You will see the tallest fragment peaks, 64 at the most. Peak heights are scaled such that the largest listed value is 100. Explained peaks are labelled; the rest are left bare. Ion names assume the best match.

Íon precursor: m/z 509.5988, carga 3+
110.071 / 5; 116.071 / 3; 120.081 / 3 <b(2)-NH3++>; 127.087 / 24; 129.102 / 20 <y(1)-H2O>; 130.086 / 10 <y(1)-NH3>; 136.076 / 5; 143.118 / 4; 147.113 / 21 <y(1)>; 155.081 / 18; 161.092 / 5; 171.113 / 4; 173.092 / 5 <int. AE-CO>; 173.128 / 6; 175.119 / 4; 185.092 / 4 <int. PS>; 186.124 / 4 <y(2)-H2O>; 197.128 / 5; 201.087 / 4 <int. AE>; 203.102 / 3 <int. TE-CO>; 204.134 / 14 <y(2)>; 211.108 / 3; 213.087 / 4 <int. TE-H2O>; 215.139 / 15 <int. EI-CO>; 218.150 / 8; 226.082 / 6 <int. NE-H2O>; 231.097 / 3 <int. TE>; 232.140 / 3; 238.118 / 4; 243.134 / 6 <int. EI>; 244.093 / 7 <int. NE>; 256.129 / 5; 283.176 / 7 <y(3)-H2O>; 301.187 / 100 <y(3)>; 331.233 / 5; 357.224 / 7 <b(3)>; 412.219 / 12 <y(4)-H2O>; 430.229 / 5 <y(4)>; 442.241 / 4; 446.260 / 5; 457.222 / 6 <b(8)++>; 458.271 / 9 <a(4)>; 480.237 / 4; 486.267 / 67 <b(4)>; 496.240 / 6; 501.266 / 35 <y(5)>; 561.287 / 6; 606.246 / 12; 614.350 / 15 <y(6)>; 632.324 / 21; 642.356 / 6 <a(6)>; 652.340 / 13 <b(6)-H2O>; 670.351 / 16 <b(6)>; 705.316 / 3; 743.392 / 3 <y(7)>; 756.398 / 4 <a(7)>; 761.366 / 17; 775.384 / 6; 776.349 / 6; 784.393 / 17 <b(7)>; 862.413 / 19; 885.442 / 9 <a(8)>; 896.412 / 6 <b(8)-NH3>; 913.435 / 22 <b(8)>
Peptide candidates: {"RVTEPSNEIAEPGK": 0.99}
Formula: C64H107N19O24
Calculated mass: 1525.7736 Da
Error: +0.6 ppm
Bond coverage: 10 of 13
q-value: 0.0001
Protein: protein-glutamine gamma-glutamyltransferase (tgm2l, A0A671VEC6)
Organism: Sparus aurata
Measured neutral mass: 1525.775 Da
Order not shown by the fragments: R1-T3, P5-S6
Probable co-eluting peptide: GPTEADDLAK/2 at m/z 508.75, with b(2) 155.08, y(2) 218.15, b(3) 256.13, y(3) 331.23, y(4) 446.26, y(5) 561.29, y(6) 632.32, y(7) 761.37, y(8) 862.41

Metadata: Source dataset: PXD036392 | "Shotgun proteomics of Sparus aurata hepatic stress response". The biological material was derived from Sparus aurata. Experimental condition: material: liver; trial: overcrowding; time: 54 days. Peptides were produced with trypsin as the protease. Spectrometer: Q Exactive.